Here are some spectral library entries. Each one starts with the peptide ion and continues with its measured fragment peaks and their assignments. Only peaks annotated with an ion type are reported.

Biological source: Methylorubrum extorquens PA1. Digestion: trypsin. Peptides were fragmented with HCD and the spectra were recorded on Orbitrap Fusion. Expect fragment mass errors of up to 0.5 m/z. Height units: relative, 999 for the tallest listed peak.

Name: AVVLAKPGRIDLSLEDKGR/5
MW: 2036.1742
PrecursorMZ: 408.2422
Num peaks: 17
143.16 999 a(2)
157.16 106 y(1)-H2O
171.16 475 b(2)
175.09 190 y(1)
232.15 196 y(2)
238.12 215 y(4)^2
270.24 168 b(3)
343.19 155 y(3)-NH3
359.42 112 y(6)^2
360.18 567 y(3)
361.11 118 y(3) isotope
475.31 181 y(4)
486.03 362 y(13)^3
528.87 155 y(14)^3
604.30 206 y(5)
719.89 206 y(13)-NH3^2 or y(13)-H2O^2
728.40 670 y(13)^2
Chance of being right: 99%

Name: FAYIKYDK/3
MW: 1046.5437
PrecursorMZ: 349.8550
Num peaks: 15
120.17 999 imm. F
129.15 300 y(1)-H2O
136.09 482 imm. Y
147.21 121 y(1)
191.06 82 a(2)
219.17 30 b(2)
262.16 84 y(2)
312.22 30 b(5)^2
415.34 42 y(6)^2
425.16 139 y(3)
426.24 27 y(3) isotope
553.31 131 y(4)
554.44 55 y(4) isotope
666.45 88 y(5)
667.44 47 y(5) isotope
Chance of being right: 99%

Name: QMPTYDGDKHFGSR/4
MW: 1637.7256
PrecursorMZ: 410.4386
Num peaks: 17
110.27 151 imm. H
120.22 270 imm. F
136.17 999 imm. Y
175.15 265 y(1)
242.13 470 b(2)-H2O
262.01 135 y(2)
319.23 539 y(3)
366.20 406 y(6)^2
452.45 614 y(8)^2
466.30 808 y(4)
467.21 287 y(4) isotope
509.94 686 y(9)^2
591.52 373 y(10)^2
603.36 837 y(5)
604.39 330 y(5) isotope
641.85 238 y(11)^2
731.47 188 y(6)
Chance of being right: 99%

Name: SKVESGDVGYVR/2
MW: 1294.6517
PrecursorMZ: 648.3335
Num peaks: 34
175.18 90 y(1)
198.12 133 b(2)-H2O
216.15 764 b(2)
256.18 116 y(2)-H2O
274.11 38 y(2)
297.20 263 b(3)-H2O
315.12 446 b(3)
416.24 21 a(4)
426.21 37 b(4)-H2O
437.30 28 y(3)
444.28 126 b(4)
445.35 21 b(4) isotope
494.24 149 y(4)
495.25 34 y(4) isotope
513.28 49 b(5)-H2O
531.32 64 b(5)
593.36 398 y(5)
594.32 82 y(5) isotope
605.06 217 y(11)^2
639.57 207 precursor-H2O^2
703.40 64 b(7)
704.41 25 b(7) isotope
708.41 66 y(6)
765.46 260 y(7)
766.45 82 y(7) isotope
802.52 31 b(8)
852.49 647 y(8)
853.48 177 y(8) isotope
963.48 110 y(9)-H2O
981.51 954 y(9)
982.49 355 y(9) isotope
1062.63 22 y(10)-H2O
1080.61 999 y(10)
1081.58 452 y(10) isotope
Chance of being right: 99%